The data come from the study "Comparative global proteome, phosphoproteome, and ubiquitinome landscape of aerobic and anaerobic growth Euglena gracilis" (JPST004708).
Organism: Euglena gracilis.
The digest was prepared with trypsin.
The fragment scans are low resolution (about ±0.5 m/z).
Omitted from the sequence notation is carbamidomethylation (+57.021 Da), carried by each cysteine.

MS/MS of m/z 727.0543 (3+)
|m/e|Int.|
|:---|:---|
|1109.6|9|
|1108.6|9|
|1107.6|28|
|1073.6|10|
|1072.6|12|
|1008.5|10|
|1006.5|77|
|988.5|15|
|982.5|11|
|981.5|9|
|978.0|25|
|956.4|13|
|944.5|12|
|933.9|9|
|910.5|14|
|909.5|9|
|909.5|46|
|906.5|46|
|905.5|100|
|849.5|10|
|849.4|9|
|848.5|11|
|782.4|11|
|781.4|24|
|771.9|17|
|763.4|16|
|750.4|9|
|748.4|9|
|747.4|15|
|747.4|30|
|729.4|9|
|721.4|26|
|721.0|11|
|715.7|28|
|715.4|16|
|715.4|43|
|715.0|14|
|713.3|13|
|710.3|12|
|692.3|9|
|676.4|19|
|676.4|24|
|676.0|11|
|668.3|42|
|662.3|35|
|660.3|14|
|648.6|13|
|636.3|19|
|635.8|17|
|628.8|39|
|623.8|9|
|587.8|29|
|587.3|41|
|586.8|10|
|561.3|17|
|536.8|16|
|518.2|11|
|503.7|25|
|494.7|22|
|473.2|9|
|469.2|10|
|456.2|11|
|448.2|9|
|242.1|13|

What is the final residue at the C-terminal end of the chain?
Lysine, i.e. K.

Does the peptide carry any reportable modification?
Nope.

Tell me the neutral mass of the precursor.
Multiplying (m/z − 1.00728) by 3 gives a neutral mass of 2178.141 Da.

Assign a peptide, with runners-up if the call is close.
AKPEELLQYTTGTADITLSK, probability 99%

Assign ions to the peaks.
448.2 = y4, 503.7 = y10(2+), 536.8 = b9(2+), 561.3 = y5, 587.3 = b10(2+), 628.8 = b11-H2O(2+), 636.3 = y12(2+), 668.3 = b6, 676.4 = y6, 721.4 = precursor-H2O(3+), 729.4 = y7-H2O, 747.4 = y7, 781.4 = b7, 782.4 = b7 isotope, 848.5 = y8, 905.5 = y9, 906.5 = y9 isotope, 909.5 = b8, 1006.5 = y10, 1072.6 = b9, 1073.6 = b9 isotope, 1107.6 = y11, 1108.6 = y11 isotope

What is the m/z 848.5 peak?
The signal at m/z 848.5 corresponds to y8, namely the last 8 residues (TADITLSK), charge 1+.